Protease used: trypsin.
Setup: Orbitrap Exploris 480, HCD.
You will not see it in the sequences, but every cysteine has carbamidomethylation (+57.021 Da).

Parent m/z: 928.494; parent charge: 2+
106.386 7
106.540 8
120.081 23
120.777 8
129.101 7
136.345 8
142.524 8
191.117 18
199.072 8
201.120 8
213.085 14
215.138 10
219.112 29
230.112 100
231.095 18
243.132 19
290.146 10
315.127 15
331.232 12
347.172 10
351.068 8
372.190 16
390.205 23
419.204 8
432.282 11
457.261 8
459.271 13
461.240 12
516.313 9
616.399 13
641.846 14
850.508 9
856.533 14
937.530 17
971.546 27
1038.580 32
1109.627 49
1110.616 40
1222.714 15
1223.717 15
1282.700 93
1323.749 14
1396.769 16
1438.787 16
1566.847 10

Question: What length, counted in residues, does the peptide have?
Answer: 19 residues in total.

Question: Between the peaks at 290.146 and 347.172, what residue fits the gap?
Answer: The gap comes to 57.026. The residue that fits is glycine (G), residue mass 57.021.

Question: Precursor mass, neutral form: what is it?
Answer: 1854.973 Da, the result of (m/z minus 1.00728) times 2.

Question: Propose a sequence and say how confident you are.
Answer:
* AFAGADTLATSYALATAIK | 0.99

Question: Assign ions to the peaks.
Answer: [(331.23, "y3"), (432.28, "y4"), (616.40, "y6"), (850.51, "y8"), (937.53, "y9"), (1038.58, "y10"), (1109.63, "y11"), (1222.71, "y12"), (1323.75, "y13"), (1438.79, "y14"), (1566.85, "y16"), (219.11, "b2"), (290.15, "b3"), (347.17, "b4"), (129.10, "y1-18"), (191.12, "a2"), (315.13, "int(AGAD)"), (120.08, "imm(F)"), (1223.72, "y12 isotope")]

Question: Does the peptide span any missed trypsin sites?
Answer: There are none.